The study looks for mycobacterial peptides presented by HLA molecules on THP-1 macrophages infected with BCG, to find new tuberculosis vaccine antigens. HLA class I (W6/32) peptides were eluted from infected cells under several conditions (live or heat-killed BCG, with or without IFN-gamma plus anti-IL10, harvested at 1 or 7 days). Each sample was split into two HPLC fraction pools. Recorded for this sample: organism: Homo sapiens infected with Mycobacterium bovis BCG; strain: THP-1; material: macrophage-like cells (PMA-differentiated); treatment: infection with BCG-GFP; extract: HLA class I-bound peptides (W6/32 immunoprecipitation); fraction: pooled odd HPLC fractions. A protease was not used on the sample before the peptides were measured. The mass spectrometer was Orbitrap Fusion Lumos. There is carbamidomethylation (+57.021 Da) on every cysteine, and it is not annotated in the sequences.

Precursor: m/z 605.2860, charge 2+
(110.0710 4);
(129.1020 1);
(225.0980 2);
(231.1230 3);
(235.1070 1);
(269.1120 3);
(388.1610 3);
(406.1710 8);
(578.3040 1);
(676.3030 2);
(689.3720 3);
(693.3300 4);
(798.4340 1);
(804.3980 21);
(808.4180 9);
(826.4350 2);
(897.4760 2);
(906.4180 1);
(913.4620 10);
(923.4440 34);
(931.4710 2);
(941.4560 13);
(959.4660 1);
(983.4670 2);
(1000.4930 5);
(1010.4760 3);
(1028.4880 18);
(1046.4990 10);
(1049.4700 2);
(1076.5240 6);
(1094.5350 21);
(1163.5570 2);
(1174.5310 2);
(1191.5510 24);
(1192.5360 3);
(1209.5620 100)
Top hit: DFREQKHSY [confident, 99%]
Mods: none
Molecular formula: C53H76N16O17
Error: +0.0 ppm
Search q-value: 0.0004
Source protein: General transcription factor 3C polypeptide 2 (GTF3C2, Q8WUA4)
Measured neutral mass: 1208.557 Da
Order not fixed by the main ion series: F2-Q5
Peak assignments:
110.0710  Imm-H
225.0980  HS internal
235.1070  a2
269.1120  y2
388.1610  y3-H2O
406.1710  y3
676.3030  b5
804.3980  b6
913.4620  a7
923.4440  b7-H2O
941.4560  b7
1000.4930  a8
1010.4760  b8-H2O
1028.4880  b8
1076.5240  y8-H2O
1094.5350  y8
1209.5620  parent